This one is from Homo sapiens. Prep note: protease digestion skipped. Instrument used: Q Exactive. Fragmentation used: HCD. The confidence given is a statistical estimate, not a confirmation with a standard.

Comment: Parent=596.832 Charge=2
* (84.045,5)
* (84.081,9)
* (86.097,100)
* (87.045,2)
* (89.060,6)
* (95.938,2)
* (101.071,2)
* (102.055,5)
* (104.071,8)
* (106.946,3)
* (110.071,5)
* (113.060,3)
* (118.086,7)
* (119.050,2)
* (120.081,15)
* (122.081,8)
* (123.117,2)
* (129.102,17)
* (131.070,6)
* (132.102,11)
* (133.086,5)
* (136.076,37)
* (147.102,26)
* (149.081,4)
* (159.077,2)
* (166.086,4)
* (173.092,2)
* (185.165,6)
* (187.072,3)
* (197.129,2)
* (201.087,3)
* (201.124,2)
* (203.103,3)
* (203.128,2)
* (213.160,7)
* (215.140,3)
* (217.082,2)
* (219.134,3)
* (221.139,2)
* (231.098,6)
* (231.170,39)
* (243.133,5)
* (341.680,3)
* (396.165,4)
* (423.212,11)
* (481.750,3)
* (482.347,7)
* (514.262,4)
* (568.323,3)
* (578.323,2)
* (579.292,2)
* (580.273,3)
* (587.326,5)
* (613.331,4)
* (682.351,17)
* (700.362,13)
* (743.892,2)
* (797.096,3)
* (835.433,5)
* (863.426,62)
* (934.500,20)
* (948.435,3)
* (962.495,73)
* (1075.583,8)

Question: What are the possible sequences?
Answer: RELDVSYVLV (99%)

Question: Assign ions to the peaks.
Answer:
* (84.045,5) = imm. E-18
* (84.081,9) = ?
* (86.097,100) = imm. L/I
* (87.045,2) = ?
* (89.060,6) = ?
* (95.938,2) = ?
* (101.071,2) = ?
* (102.055,5) = imm. E
* (104.071,8) = ?
* (106.946,3) = ?
* (110.071,5) = ?
* (113.060,3) = ?
* (118.086,7) = y1
* (119.050,2) = ?
* (120.081,15) = ?
* (122.081,8) = ?
* (123.117,2) = ?
* (129.102,17) = ?
* (131.070,6) = ?
* (132.102,11) = ?
* (133.086,5) = ?
* (136.076,37) = imm. Y
* (147.102,26) = ?
* (149.081,4) = ?
* (159.077,2) = ?
* (166.086,4) = ?
* (173.092,2) = ?
* (185.165,6) = ?
* (187.072,3) = ?
* (197.129,2) = ?
* (201.087,3) = ?
* (201.124,2) = ?
* (203.103,3) = ?
* (203.128,2) = ?
* (213.160,7) = y2-18
* (215.140,3) = EL-28 internal
* (217.082,2) = ?
* (219.134,3) = ?
* (221.139,2) = ?
* (231.098,6) = ?
* (231.170,39) = y2
* (243.133,5) = EL internal
* (341.680,3) = b6-18^2+
* (396.165,4) = ?
* (423.212,11) = b7-18^2+
* (481.750,3) = b8^2+
* (482.347,7) = ?
* (514.262,4) = b4
* (568.323,3) = ?
* (578.323,2) = ?
* (579.292,2) = ?
* (580.273,3) = ?
* (587.326,5) = ?
* (613.331,4) = b5
* (682.351,17) = b6-18
* (700.362,13) = b6
* (743.892,2) = ?
* (797.096,3) = ?
* (835.433,5) = a7
* (863.426,62) = b7
* (934.500,20) = a8
* (948.435,3) = ?
* (962.495,73) = b8
* (1075.583,8) = b9